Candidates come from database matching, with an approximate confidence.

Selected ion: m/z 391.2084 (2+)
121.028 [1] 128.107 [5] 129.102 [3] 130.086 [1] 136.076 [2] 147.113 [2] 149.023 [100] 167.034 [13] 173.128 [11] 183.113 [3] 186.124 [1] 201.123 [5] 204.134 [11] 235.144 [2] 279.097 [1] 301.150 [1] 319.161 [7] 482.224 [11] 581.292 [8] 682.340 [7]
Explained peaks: y1 at 147.113; y2 at 204.134; y3 at 319.161; y4 at 482.224; y5 at 581.292; y6 at 682.340; b2 at 201.123; y1-18 at 129.102; y1-17 at 130.086; y2-18 at 186.124; y3-18 at 301.150; b2-18 at 183.113; a2 at 173.128; imm. Y at 136.076
Sequence: VTVYDGK [99%]
PTMs: none | Elemental formula: C35H56N8O12 | Calculated mass: 780.4018 Da | Bonds covered: 6 of 6 | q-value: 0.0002 | Protein: Elongation factor G (fusA, A0A2K8UCW1) | Protein positions: 549-555 | Taxon: Candidatus Thiodictyon | Residues whose order the peaks leave open: none

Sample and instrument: In terms of species, the sample is from Candidatus Thiodictyon syntrophicum str. Cad16. Recorded for this sample: strain: Cad16T; genome: GCA_002813775.1; material: cells from in situ dialysis bag culture; medium: autotrophic Pfennig's medium II; setting: Lake Cadagno chemocline, in situ. Cleaved with trypsin. Fragment spectra were generated by HCD and measured on Q Exactive.